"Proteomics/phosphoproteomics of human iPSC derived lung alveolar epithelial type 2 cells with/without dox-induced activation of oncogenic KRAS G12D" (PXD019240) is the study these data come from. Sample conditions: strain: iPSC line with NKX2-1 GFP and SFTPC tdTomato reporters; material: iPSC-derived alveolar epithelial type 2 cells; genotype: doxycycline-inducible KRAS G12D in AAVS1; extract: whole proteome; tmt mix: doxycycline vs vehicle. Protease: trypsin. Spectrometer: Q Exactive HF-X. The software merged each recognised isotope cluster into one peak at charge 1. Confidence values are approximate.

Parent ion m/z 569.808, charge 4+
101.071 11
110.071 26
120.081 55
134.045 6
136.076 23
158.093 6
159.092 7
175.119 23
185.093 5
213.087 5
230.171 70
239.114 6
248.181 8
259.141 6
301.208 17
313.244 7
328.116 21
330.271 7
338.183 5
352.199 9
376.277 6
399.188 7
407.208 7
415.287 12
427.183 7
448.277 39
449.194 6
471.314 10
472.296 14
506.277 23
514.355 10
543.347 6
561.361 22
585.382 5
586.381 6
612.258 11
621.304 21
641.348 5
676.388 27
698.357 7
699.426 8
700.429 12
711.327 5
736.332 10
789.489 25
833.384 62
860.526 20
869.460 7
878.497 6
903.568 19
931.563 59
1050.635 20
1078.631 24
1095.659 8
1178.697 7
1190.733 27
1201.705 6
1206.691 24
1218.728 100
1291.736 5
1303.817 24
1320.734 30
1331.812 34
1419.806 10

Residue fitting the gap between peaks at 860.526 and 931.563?
The gap comes to 71.037. The residue that fits is alanine (A), residue mass 71.037.

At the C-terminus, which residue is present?
Aspartate, i.e. D.

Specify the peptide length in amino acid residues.
The peptide is 16 residues long.

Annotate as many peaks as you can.
134.045 y1; 789.489 b3; 860.526 b4; 931.563 b5; 1078.631 b6; 1206.691 b7; 1320.734 b8; 1419.806 b9; 903.568 a5; 1050.635 a6; 1178.697 a7; 338.183 internal-THV; 352.199 internal-LTH; 101.071 immonium Q; 110.071 immonium H; 120.081 immonium F; 230.171 tag ion

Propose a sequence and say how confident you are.
  [TMT6plex]-SK[TMT6plex]DAAFQNVLTHVC[Carbamidomethyl]LD: 99%

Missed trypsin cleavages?
Yes: after K2 (1 in all).

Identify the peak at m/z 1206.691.
m/z 1206.691 is due to b7, that is, the first 7 residues (SKDAAFQ), charge 1+.